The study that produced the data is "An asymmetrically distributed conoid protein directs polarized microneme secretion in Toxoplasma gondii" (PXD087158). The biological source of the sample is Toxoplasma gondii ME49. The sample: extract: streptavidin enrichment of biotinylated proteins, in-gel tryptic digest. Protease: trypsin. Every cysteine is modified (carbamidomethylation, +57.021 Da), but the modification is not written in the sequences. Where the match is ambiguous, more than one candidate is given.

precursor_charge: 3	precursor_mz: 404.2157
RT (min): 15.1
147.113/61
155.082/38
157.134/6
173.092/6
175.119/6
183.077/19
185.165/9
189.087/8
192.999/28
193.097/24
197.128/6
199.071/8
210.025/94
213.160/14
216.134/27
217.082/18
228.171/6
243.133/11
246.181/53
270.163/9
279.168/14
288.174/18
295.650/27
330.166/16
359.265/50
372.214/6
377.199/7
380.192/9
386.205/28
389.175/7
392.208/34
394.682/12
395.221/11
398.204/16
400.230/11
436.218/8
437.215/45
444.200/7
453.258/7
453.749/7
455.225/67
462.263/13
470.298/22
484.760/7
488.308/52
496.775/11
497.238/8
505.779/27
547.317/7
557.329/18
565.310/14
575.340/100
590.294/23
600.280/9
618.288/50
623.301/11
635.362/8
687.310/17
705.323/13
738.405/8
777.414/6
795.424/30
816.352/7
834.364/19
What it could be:
* EASKGYSEIVK (99%)
Modifications: none
Formula: C53H87N13O19
Calculated mass: 1209.6241 Da
Precursor mass error: +1.0 ppm
Intensity explained: 60%
Cleavages seen: 9 of 10
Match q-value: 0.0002
Protein: non-specific serine/threonine protein kinase (TGME49_253440, S8FAN7)
Position in protein: 381-391
Taxon: Toxoplasma gondii
Peak labels:
147.113  y1
173.092  a2
183.077  b2-H2O
185.165  internal IV-CO
189.087  internal SE-CO
199.071  internal SE-H2O
213.160  internal IV
216.134  internal SK
217.082  internal SE
228.171  y2-H2O
243.133  internal EI
246.181  y2
279.168  y5-H2O 2+
288.174  y5 2+
330.166  internal SEI
359.265  y3
436.218  internal SKGY
453.258  y8-H2O 2+
453.749  y8-NH3 2+
455.225  b5-H2O
462.263  y8 2+
470.298  y4-H2O
488.308  y4
496.775  y9-H2O 2+
505.779  y9 2+
557.329  y5-H2O
575.340  y5
618.288  b6-H2O
705.323  b7-H2O
738.405  y6
777.414  y7-H2O
795.424  y7
834.364  b8-H2O